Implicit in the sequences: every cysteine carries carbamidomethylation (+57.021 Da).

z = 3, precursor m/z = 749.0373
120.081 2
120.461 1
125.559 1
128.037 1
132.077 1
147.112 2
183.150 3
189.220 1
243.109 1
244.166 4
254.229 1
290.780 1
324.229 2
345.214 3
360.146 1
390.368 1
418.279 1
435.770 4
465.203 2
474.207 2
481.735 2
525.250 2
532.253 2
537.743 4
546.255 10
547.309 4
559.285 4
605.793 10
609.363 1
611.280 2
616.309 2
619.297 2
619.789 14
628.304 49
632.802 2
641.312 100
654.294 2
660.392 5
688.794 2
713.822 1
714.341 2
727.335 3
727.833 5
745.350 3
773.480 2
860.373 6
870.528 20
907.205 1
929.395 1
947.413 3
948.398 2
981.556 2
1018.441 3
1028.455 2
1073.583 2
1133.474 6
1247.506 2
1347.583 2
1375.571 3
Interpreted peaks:
b2-NH3²⁺ 120.081
y1 147.112
y2 244.166
internal PLI 324.229
y3 345.214
y8²⁺ 435.770
b9-H2O²⁺ 465.203
b9²⁺ 474.207
y5 547.309
b5 559.285
b6 616.309
y6 660.392
b7-H2O 727.335
b7 745.350
y7 773.480
b8 860.373
y8 870.528
b9-H2O 929.395
b9 947.413
y9-NH3 981.556
b10 1018.441
b11 1133.474
b12 1247.506
a13 1347.583
b13 1375.571
Interpretation: VRTSDGEDSADNQPLITTTPK (confidence 0.99)
Elemental formula: C92H153N27O38; Calculated monoisotopic mass: 2244.0870 Da; Explained intensity: 29%; Cleavages seen: 15 of 20; From protein: AT-rich interactive domain-containing protein 4A isoform X2 (LOC113504862, A0A7E5WQX1); Residues: 449-469; Taxon: Trichoplusia ni; Precursor neutral mass: 2244.090 Da

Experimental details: Taxonomy: Trichoplusia ni. The sample: strain: High Five cells; material: purified recombinant human UBR4/KCMF1/CALM1 complex with copurified insect proteins; extract: HisTrap affinity and size-exclusion purification. enzyme=trypsin. Acquisition details: instrument Orbitrap Exploris 480, fragmentation HCD.